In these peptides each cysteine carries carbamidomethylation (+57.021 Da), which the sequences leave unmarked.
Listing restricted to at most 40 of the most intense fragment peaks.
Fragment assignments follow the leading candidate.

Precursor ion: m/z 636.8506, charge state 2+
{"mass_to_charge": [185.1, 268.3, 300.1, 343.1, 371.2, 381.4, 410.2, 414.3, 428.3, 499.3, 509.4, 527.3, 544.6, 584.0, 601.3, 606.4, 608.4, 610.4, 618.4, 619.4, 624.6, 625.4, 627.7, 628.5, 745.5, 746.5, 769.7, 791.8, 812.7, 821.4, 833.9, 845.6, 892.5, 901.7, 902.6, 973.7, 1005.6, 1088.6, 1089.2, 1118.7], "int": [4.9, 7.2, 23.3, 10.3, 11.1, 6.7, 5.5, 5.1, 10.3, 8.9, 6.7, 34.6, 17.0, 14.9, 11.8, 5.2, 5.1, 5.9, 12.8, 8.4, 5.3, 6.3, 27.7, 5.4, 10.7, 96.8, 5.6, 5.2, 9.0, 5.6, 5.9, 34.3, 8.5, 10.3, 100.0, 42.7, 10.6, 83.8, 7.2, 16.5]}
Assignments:
185.1  b2
268.3  y2
300.1  b3
371.2  b4
381.4  y3
410.2  b5-H2O
428.3  b5
509.4  b6-H2O
527.3  b6
544.6  y4
601.3  y11++
625.4  b7-NH3
627.7  p-H2O++
746.5  y6
845.6  y7
892.5  b9
902.6  y8
973.7  y9
1005.6  b10
1088.6  y10
1118.7  b11
Rank 1: ALDAGVDSYILK[Label:13C(6)15N(2)] [high]
Mods: a heavy SILAC label on K12 | Monoisotopic mass: 1271.6853 Da | Precursor mass error: +1.1 ppm | Backbone bonds with an ion: 10 of 11 | Protein: Response regulator protein VraR (vraR, Q7A2Q1) | Residues: 94-105 | Order not fixed by the main ion series: D7-S8

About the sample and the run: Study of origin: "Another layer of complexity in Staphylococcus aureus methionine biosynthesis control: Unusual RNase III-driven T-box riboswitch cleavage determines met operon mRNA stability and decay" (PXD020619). The sample is from Staphylococcus aureus subsp. aureus str. Newman. Protease for the digest: trypsin. Fragmentation technique: CID. Fragment masses are of low resolution, good to about 0.5 m/z.